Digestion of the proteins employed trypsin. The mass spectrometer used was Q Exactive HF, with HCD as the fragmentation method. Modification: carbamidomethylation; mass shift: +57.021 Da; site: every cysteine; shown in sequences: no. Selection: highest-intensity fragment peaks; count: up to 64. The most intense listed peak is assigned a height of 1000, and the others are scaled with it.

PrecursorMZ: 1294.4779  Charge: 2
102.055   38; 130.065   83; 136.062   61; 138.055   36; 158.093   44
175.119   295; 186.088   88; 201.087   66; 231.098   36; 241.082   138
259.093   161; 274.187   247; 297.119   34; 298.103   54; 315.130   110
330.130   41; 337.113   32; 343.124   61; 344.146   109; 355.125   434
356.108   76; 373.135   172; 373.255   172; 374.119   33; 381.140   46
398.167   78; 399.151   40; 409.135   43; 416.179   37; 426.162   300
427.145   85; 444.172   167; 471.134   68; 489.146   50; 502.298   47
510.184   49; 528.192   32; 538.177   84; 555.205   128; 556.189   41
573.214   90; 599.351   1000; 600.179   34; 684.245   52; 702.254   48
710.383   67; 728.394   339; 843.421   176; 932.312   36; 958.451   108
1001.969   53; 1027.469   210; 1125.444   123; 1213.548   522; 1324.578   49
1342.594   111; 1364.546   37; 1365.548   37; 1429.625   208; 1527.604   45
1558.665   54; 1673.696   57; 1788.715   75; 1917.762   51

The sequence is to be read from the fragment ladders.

The precursor ion at m/z 1294.4779 carries charge 2+, so its neutral mass is 2586.941 Da.

y fragments, read from the C-terminus, starting with one water and one proton (19.018):
y1 175.119: +156.101 = R
y2 274.187: +99.068 = V
y3 373.255: +99.068 = V
y4 502.298: +129.043 = E
y5 599.351: +97.053 = P
y6 728.394: +129.043 = E
y7 843.421: +115.027 = D
y8 958.451: +115.030 = D
y9 1125.444: +166.993 = S(+79.97)
y? 1527.604: +402.160 = a gap, not read here
Taking the last y ion from MH+ leaves 1060.34 = a gap, not read here

b series, reading in from the N-terminus, initial value a proton (1.007):
b2 259.093: +258.086 = a gap consistent with E + E
b3 373.135: +114.042 = N
b4 444.172: +71.037 = A
b5 573.214: +129.042 = E
b6 702.254: +129.040 = E
b8 932.312: +230.058 = a gap consistent with D + D

Between the cleavages of b 932.312 and y 1527.604, by the precursor mass: 129.04 = E

Sequence with mass gaps: <gap 258.086>NAEE<gap 230.058>E<gap 402.160>S(ph)DDEPEVVR.

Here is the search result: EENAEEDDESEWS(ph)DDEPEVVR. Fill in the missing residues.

EE accounts for the 258.086 gap (calc. 258.085).
DD accounts for the 230.058 gap (calc. 230.054).
SEW accounts for the 402.160 gap (calc. 402.154).
The whole peptide comes to 2586.940 Da, against 2586.941 measured.

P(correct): 99%
Peak annotations: a1 = 102.055, y1-17 = 158.093, y1 = 175.119, internal NA = 186.088, internal AE = 201.087, a2 = 231.098, b2-18 = 241.082, b2 = 259.093, y2 = 274.187, internal ENA-18 = 297.119, internal ENA = 315.130, internal AEE = 330.130, b3-18 = 355.125, b3-17 = 356.108, b3 = 373.135, y3 = 373.255, internal EED = 374.119, a4 = 416.179, b4-18 = 426.162, b4-17 = 427.145, b4 = 444.172, internal EEDD = 489.146, y4 = 502.298, b5-18 = 555.205, b5-17 = 556.189, b5 = 573.214, y5 = 599.351, b6-18 = 684.245, b6 = 702.254, y6-18 = 710.383, y6 = 728.394, y7 = 843.421, b8 = 932.312, y8 = 958.451, y9-98 = 1027.469, y9 = 1125.444, y10-98 = 1213.548, y11-98 = 1342.594, y12-98 = 1429.625, y12 = 1527.604, y13-98 = 1558.665, y14-98 = 1673.696, y15-98 = 1788.715, y16-98 = 1917.762